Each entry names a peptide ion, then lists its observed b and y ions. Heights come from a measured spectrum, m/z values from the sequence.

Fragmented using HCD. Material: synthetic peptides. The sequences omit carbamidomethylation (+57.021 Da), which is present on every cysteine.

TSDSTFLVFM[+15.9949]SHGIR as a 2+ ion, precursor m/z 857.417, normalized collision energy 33
175.12	42.6 <y1>
189.09	15.3 <b2>
288.20	38.8 <y2>
304.11	30.4 <b3>
345.22	22.3 <y3>
391.15	10.0 <b4>
432.21	4.2 <y7++>
481.75	4.8 <y8++>
482.28	17.6 <y4>
538.29	5.1 <y9++>
569.32	34.8 <y5>
611.82	6.7 <y10++>
639.26	7.5 <b6>
716.35	21.5 <y6>
752.35	5.3 <b7>
863.42	100.0 <y7>
962.49	84.2 <y8>
1075.57	63.0 <y9>
1222.64	37.3 <y10>
1323.69	12.6 <y11>
1410.72	5.3 <y12>
1525.75	5.0 <y13>

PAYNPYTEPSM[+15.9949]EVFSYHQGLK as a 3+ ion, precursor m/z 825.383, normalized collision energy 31
147.11	85.7 <y1>
159.11	6.0 <y3++>
169.10	100.0 <b2>
260.20	22.9 <y2>
291.67	2.8 <y5++>
317.22	12.4 <y3>
332.16	58.5 <b3>
373.20	10.0 <y6++>
445.28	30.1 <y4>
446.20	43.0 <b4>
490.25	14.2 <y8++>
543.26	24.8 <b5>
582.34	21.8 <y5>
604.31	4.8 <y10++>
706.32	14.7 <b6>
745.40	27.8 <y6>
769.87	44.7 <y13++>
832.43	73.3 <y7>
884.91	3.7 <y15++>
936.41	26.9 <b8>
979.50	78.7 <y8>
1014.97	19.2 <y17++>
1033.46	2.9 <b9>
1078.57	27.1 <y9>
1120.49	3.4 <b10>
1267.53	1.3 <b11>
1354.65	1.4 <y11>
1441.68	1.3 <y12>
1538.73	18.2 <y13>

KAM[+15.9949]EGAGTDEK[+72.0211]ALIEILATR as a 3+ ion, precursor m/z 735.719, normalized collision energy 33
175.12	31.3 <y1>
200.14	9.6 <b2>
276.17	12.2 <y2>
347.20	36.3 <y3>
460.29	32.4 <y4>
476.22	8.0 <b4>
533.24	6.1 <b5>
573.37	55.7 <y5>
603.77	18.5 <b11++>
604.28	25.4 <b6>
639.29	13.5 <b12++>
661.30	18.4 <b7>
695.83	9.4 <b13++>
702.41	100.0 <y6>
762.35	9.1 <b8>
815.50	93.1 <y7>
877.37	33.5 <b9>
928.58	62.2 <y8>
999.62	55.4 <y9>
1006.41	25.6 <b10>
1206.53	8.1 <b11>
1277.57	26.5 <b12>
1390.65	14.3 <b13>

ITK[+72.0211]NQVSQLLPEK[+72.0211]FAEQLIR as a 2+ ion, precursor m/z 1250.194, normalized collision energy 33
175.12	12.3 <y1>
215.14	1.1 <b2>
288.20	3.6 <y2>
401.29	2.0 <y3>
415.26	1.5 <b3>
529.30	5.0 <b4>
529.35	8.2 <y4>
657.36	5.0 <b5>
658.39	1.9 <y5>
729.43	4.5 <y6>
756.43	1.8 <b6>
876.49	6.1 <y7>
971.52	2.5 <b8>
1076.61	8.9 <y8>
1084.60	2.2 <b9>
1205.65	3.3 <y9>
1302.71	100.0 <y10>
1415.79	32.6 <y11>
1528.87	13.0 <y12>
1656.93	6.3 <y13>
1743.96	29.0 <y14>
1843.03	8.2 <y15>
1971.09	1.8 <y16>

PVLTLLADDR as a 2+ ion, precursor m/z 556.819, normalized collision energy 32
175.12	34.5 <y1>
197.13	100.0 <b2>
290.15	38.0 <y2>
310.21	22.3 <b3>
351.69	1.5 <y6++>
402.22	1.0 <y7++>
405.17	4.8 <y3>
411.26	14.6 <b4>
476.21	21.4 <y4>
524.34	5.6 <b5>
589.29	35.6 <y5>
637.43	3.1 <b6>
702.38	25.2 <y6>
803.43	53.5 <y7>
916.51	97.0 <y8>
938.52	0.4 <b9>
1015.58	17.2 <y9>

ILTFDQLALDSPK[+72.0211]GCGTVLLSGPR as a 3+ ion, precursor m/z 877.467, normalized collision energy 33
175.12	46.2 <y1>
227.18	38.1 <b2>
328.22	12.3 <b3>
329.19	22.0 <y3>
416.23	46.5 <y4>
529.31	42.0 <y5>
590.32	13.1 <b5>
642.39	62.1 <y6>
718.38	31.3 <b6>
741.46	37.2 <y7>
831.46	17.0 <b7>
842.51	19.8 <y8>
899.53	100.0 <y9>
902.50	19.4 <b8>
1116.58	57.1 <y11>

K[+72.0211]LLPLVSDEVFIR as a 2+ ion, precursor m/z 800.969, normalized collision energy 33
175.12	7.1 <y1>
288.20	1.3 <y2>
314.21	32.1 <b2>
427.29	30.6 <b3>
435.27	2.0 <y3>
524.34	1.0 <b4>
534.34	3.6 <y4>
587.83	5.4 <y10++>
644.37	1.8 <y11++>
663.38	9.7 <y5>
778.41	3.3 <y6>
865.44	17.8 <y7>
964.51	14.7 <y8>
1077.59	7.6 <y9>
1174.65	100.0 <y10>
1287.73	18.5 <y11>
1400.81	2.9 <y12>

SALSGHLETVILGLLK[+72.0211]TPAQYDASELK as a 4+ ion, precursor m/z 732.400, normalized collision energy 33
147.11	18.5 <y1>
159.08	11.5 <b2>
260.20	12.1 <y2>
272.16	8.0 <b3>
398.20	5.1 <b8++>
476.27	8.1 <y4>
498.26	5.8 <b10++>
547.31	14.2 <y5>
561.28	19.4 <y10++>
611.80	6.7 <y11++>
639.86	10.5 <b13++>
662.34	18.4 <y6>
795.40	8.7 <b8>
825.40	28.7 <y7>
896.45	24.8 <b9>
927.50	5.6 <b26+++>
953.46	27.0 <y8>
995.52	50.4 <b10>
1024.49	14.3 <y9>
1108.60	38.8 <b11>
1121.55	100.0 <y10>
1222.59	34.2 <y11>
1278.71	11.4 <b13>

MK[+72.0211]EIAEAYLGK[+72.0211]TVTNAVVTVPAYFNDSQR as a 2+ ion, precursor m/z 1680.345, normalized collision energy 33
175.12	5.8 <y1>
332.16	8.0 <b2>
390.21	17.8 <y3>
461.21	15.9 <b3>
574.29	2.5 <b4>
619.28	4.7 <y5>
766.35	6.8 <y6>
774.37	2.4 <b6>
845.41	4.7 <b7>
929.41	6.3 <y7>
1008.47	5.0 <b8>
1097.50	100.0 <y9>
1121.55	4.1 <b9>
1178.58	4.0 <b10>
1196.57	9.9 <y10>
1297.62	24.8 <y11>
1396.69	15.9 <y12>
1495.75	6.2 <y13>
1680.83	4.8 <y15>
1781.88	4.0 <y16>
1982.00	3.6 <y18>

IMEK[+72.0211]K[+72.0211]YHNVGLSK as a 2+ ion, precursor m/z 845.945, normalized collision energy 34
147.11	45.8 <y1>
234.14	93.3 <y2>
245.13	51.4 <b2>
347.23	21.7 <y3>
374.17	17.3 <b3>
404.25	72.4 <y4>
503.32	31.0 <y5>
559.30	7.1 <y9++>
574.29	25.3 <b4>
594.79	4.7 <b8++>
617.36	65.8 <y6>
644.32	7.3 <b9++>
659.36	30.8 <y10++>
672.83	3.7 <b10++>
723.88	27.2 <y11++>
754.42	88.4 <y7>
774.41	14.0 <b5>
789.40	43.5 <y12++>
917.48	100.0 <y8>
937.47	7.0 <b6>
1074.53	16.1 <b7>
1117.60	75.8 <y9>
1188.57	29.9 <b8>
1287.64	19.6 <b9>
1317.72	37.5 <y10>
1344.66	36.8 <b10>
1446.76	49.1 <y11>
1457.75	14.9 <b11>
1544.78	6.8 <b12>
1577.80	11.0 <y12>

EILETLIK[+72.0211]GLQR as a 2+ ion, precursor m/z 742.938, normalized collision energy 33
175.12	30.5 <y1>
243.13	85.3 <b2>
303.18	14.3 <y2>
356.22	16.1 <b3>
416.26	7.5 <y3>
473.28	86.1 <y4>
485.26	4.8 <b4>
586.31	6.8 <b5>
673.40	79.1 <y5>
786.48	95.4 <y6>
899.57	44.4 <y7>
1000.61	100.0 <y8>
1129.66	69.9 <y9>
1242.74	54.2 <y10>

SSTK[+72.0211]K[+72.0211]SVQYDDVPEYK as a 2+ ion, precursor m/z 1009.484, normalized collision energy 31
147.11	1.2 <y1>
310.18	25.1 <y2>
439.22	1.6 <y3>
476.24	9.3 <b4>
536.27	100.0 <y4>
635.34	10.3 <y5>
676.35	9.1 <b5>
692.32	1.5 <b11++>
750.37	6.3 <y6>
763.38	2.9 <b6>
771.87	0.6 <y12++>
862.45	5.0 <b7>
865.39	6.5 <y7>
871.93	4.3 <y13++>
990.51	4.4 <b8>
1028.46	7.9 <y8>
1153.57	0.5 <b9>
1156.52	22.5 <y9>
1255.58	5.0 <y10>
1342.62	35.1 <y11>
1542.73	7.7 <y12>